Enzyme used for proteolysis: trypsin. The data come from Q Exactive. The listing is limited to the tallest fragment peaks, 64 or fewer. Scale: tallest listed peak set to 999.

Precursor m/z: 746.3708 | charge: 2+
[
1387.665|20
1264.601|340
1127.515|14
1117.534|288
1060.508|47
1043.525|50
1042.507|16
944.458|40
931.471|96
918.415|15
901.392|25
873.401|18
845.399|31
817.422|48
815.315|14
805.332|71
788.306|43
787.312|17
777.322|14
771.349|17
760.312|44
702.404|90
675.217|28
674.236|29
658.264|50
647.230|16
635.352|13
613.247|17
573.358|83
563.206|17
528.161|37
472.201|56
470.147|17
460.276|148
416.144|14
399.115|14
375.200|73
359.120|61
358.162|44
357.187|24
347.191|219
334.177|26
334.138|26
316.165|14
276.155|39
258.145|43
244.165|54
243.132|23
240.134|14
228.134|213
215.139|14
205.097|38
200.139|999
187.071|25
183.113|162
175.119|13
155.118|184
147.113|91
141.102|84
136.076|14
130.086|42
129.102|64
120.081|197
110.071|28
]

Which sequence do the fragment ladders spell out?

Converting the precursor at m/z 746.3708 (2+) to neutral mass gives 1490.727 Da.

Reading from the C-terminal end, the y series starts at water plus a proton (19.018):
y1 147.113: +128.095 = K
y2 276.155: +129.042 = E
y3 347.191: +71.036 = A
y4 460.276: +113.085 = L/I
y5 573.358: +113.082 = L/I
y6 702.404: +129.046 = E
y7 817.422: +115.018 = D
y8 931.471: +114.049 = N
y9 1060.508: +129.037 = E
y10 1117.534: +57.026 = G
y11 1264.601: +147.067 = F
Taking the last y ion from MH+ leaves 227.13 = maybe A + R, or L/I + N, or Q + V; order not shown

b-ion ladder, read starting at the N-terminus, from a single proton (1.007):
b2 228.134: +227.127 = maybe A + R, or L/I + N, or Q + V; order not shown
b3 375.200: +147.066 = F

The steps fix <227.127>FGENDELLAEK, where a mass stands for residues that they leave open. L is written for L/I.

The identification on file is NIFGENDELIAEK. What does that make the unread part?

NI weighs 227.127, for the gap of 227.127.
The whole peptide comes to 1490.725 Da, against 1490.727 measured.

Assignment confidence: 0.99
Ion assignments: 120.081: Imm-F | 129.102: y1-H2O | 130.086: y1-NH3 | 147.113: y1 | 187.071: int(GE) | 200.139: a2 | 205.097: int(FG) | 215.139: int(EL-CO) | 228.134: b2 | 243.132: int(EL) | 258.145: y2-H2O | 276.155: y2 | 334.138: int(FGE) | 347.191: y3 | 357.187: b3-H2O | 358.162: int(DEL) | 359.120: int(END) | 375.200: b3 | 460.276: y4 | 472.201: int(NDEL) | 573.358: y5 | 702.404: y6 | 817.422: y7 | 931.471: y8 | 1042.507: y9-H2O | 1060.508: y9 | 1117.534: y10 | 1264.601: y11